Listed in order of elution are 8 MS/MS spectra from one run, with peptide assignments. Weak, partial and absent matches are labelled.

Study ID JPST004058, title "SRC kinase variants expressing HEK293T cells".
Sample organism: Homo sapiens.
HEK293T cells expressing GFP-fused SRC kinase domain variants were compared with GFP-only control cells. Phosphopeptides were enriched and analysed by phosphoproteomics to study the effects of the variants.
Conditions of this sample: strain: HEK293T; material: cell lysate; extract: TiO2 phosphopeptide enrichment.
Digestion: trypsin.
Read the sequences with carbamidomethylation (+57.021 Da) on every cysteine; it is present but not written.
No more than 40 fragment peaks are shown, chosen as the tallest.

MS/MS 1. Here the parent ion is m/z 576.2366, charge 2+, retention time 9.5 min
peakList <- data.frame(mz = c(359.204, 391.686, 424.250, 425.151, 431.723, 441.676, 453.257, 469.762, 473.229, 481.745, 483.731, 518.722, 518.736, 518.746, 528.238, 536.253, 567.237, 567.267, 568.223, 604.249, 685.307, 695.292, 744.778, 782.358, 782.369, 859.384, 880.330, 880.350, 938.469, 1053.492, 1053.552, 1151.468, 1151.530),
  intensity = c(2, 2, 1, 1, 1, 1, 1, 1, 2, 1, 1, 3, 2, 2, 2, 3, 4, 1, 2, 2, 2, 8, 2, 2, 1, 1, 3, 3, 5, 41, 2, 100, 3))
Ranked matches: {"DRPPCS[Phospho]PSR": "90%"}
Neutral mass: 1150.459 Da
Fragment annotation:
  359.204 y(3)
  880.330 y(7)
  518.722 y(8)(2+)
  685.307 y(6)-H3PO4
  782.358 y(7)-H3PO4
  391.686 y(7)-H3PO4(2+)
  938.469 y(8)-H3PO4
  695.292 b(6)-H3PO4
  567.237 p-H2O(2+)
  1151.468 p

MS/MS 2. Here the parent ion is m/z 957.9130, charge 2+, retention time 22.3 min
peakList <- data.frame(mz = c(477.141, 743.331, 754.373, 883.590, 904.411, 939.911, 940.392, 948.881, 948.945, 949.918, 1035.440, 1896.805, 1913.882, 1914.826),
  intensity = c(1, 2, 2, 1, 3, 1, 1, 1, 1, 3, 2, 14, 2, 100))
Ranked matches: {"EAEHLYHTLESSY[Phospho]QK": "25%", "EAEHLYHTLESS[Phospho]YQK": "15%", "EAEHLYHTLES[Phospho]SYQK": "15%", "EAEHLYHT[Phospho]LESSYQK": "10%", "something else": "35%"}
Neutral mass: 1913.811 Da
Fragment annotation (top candidate):
  1035.440 y(8)
  743.331 b(6)
  1914.826 p

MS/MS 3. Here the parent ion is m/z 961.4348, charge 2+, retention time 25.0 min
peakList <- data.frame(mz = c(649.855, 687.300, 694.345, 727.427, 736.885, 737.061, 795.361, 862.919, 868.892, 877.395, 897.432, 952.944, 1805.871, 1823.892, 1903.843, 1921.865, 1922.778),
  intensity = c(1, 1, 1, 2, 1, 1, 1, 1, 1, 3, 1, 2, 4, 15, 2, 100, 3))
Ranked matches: {"APSDSSLGT[Phospho]PSDGRPELR": "15%", "APS[Phospho]DSSLGTPSDGRPELR": "15%", "APSDSSLGTPS[Phospho]DGRPELR": "10%", "APSDS[Phospho]SLGTPSDGRPELR": "10%", "something else": "50%"}
Neutral mass: 1920.855 Da
Fragment annotation (top candidate):
  727.427 y(6)
  877.395 y(16)(2+)
  868.892 y(16)-NH3(2+)
  1921.865 p

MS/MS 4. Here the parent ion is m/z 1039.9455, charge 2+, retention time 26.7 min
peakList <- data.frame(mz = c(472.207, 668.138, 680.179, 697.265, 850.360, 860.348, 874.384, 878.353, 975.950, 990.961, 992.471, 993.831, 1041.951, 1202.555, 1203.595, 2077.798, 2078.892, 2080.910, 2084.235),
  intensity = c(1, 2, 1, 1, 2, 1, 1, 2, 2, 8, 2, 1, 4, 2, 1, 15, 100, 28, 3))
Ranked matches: {"KVY[Phospho]ENYPTY[Phospho]DLTERK": "35%", "KVYENY[Phospho]PTY[Phospho]DLTERK": "5%", "KVY[Phospho]ENYPTYDLT[Phospho]ERK": "5%", "KVY[Phospho]ENYPT[Phospho]YDLTERK": "5%", "something else": "50%"}
Neutral mass: 2077.876 Da
Fragment annotation (top candidate):
  1202.555 y(9)
  697.265 b(5)-NH3
  990.961 p-H3PO4(2+)
  2078.892 p

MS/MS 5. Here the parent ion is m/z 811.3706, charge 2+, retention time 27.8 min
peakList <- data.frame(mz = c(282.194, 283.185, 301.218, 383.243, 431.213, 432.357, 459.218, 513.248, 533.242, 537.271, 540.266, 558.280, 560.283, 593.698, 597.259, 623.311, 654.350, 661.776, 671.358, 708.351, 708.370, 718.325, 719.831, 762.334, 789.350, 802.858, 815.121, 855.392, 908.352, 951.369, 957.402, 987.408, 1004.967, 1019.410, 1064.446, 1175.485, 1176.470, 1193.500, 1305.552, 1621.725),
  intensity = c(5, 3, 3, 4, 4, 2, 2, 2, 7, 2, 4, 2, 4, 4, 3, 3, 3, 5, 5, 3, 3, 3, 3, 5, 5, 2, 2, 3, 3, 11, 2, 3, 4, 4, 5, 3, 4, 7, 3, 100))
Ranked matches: {"VSLEEIY[Phospho]SGCTKR": "99%"}
Neutral mass: 1620.727 Da
Fragment annotation:
  708.351 y(6)
  951.369 y(7)
  1064.446 y(8)
  1193.500 y(9)
  597.259 y(9)(2+)
  661.776 y(10)(2+)
  718.325 y(11)(2+)
  558.280 b(5)
  671.358 b(6)
  1175.485 y(9)-H2O
  1176.470 y(9)-NH3
  540.266 b(5)-H2O
  802.858 p-NH3(2+)
  1621.725 p

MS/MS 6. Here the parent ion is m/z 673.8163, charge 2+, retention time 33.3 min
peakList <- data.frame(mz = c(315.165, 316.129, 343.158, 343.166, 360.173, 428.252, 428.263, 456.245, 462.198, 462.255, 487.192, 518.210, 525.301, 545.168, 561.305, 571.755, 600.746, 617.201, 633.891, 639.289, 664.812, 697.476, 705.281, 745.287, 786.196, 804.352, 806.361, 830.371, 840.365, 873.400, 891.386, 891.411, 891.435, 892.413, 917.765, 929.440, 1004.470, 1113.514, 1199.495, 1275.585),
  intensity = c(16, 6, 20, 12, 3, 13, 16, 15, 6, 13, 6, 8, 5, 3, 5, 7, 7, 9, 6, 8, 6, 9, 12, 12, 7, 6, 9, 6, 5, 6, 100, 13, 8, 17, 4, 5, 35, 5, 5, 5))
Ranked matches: {"AGDVISVY[Phospho]SDIK": "99%"}
Neutral mass: 1345.618 Da
Fragment annotation:
  462.255 y(4)
  705.281 y(5)
  804.352 y(6)
  891.386 y(7)
  1004.470 y(8)
  1275.585 y(11)
  343.158 b(4)
  456.245 b(5)
  315.165 a(4)
  428.252 a(5)
  664.812 p-H2O(2+)
  545.168 int VY[Phospho]SD

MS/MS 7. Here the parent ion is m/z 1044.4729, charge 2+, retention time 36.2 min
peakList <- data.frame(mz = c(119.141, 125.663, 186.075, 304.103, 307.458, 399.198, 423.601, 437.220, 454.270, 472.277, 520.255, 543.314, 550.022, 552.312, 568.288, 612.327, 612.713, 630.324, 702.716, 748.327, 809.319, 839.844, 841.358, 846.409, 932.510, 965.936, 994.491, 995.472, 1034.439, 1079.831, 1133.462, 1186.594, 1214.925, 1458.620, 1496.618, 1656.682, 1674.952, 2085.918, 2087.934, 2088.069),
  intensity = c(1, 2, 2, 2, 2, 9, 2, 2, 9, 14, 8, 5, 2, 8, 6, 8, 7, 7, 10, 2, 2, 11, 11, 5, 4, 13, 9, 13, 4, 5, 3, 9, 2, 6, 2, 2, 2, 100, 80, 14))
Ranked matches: {"ASPNLFSEAQY[Phospho]QEAPVEK": "55%", "ASPNLFS[Phospho]EAQYQEAPVEK": "5%", "something else": "40%"}
Neutral mass: 2086.931 Da
Fragment annotation (top candidate):
  472.277 y(4)
  543.314 y(5)
  1458.620 y(12)
  630.324 b(6)
  846.409 b(8)
  454.270 y(4)-H2O
  995.472 p-H3PO4(2+)
  2087.934 p

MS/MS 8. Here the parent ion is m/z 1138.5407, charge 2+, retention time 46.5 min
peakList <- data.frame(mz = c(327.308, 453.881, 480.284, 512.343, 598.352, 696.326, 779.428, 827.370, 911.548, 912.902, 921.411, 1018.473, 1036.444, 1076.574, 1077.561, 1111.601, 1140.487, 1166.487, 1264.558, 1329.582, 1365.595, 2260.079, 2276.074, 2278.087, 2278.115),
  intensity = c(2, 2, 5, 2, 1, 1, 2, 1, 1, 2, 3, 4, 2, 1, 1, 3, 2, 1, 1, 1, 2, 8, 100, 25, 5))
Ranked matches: {"QILVGDIGDTVEDPY[Phospho]TSFVK": "65%", "QILVGDIGDTVEDPYT[Phospho]SFVK": "25%", "something else": "10%"}
Neutral mass: 2275.067 Da
Fragment annotation (top candidate):
  480.284 y(4)
  921.411 y(7)
  1036.444 y(8)
  1264.558 y(10)
  1365.595 y(11)
  1111.601 b(11)
  779.428 b(8)-NH3
  2276.074 p